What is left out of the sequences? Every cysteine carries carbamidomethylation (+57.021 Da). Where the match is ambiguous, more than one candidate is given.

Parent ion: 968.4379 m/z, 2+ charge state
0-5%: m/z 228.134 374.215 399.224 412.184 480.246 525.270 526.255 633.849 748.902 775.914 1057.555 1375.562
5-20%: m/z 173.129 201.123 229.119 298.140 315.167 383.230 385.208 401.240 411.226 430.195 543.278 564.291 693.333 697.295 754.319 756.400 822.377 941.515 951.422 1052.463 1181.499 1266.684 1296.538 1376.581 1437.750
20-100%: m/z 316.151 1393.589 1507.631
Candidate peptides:
#1 LDSINPDETEEEFQNR, 99%
Modifications: none
Molecular formula: C80H122N22O34
Monoisotopic mass: 1934.8494 Da
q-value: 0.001
Protein: 5'-3' exoribonuclease 1 (XRN1, P22147)
Residues: 459-474
Stretches of unproven order: L1-D2, F13-R16
Marked peaks:
a2 201.123
IN internal 228.134
b2 229.119
b3-H2O 298.140
SIN internal 315.167
b3 316.151
b4-H2O 411.226
DSIN internal 430.195
b5-H2O 525.270
b5-NH3 526.255
b5 543.278
y4 564.291
y5 693.333
y11++ 697.295
y12++ 754.319
y6 822.377
y7 951.422
y8 1052.463
y9 1181.499
y10 1296.538
y11 1393.589
y12 1507.631

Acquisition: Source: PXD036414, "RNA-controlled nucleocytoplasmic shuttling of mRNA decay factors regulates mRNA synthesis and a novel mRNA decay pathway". Material from Saccharomyces cerevisiae was analysed. FLAG-tagged Xrn1 interactome affinity purified from yeast, separated by SDS-PAGE, in-gel trypsin digestion, LC-MS/MS on Q Exactive. Experimental condition: treatment: anti-FLAG pull-down (bait Xrn1-FLAG); extract: SDS-PAGE in-gel tryptic digest. Proteolytic enzyme: trypsin. For these measurements the instrument was Q Exactive and fragmentation was done by HCD.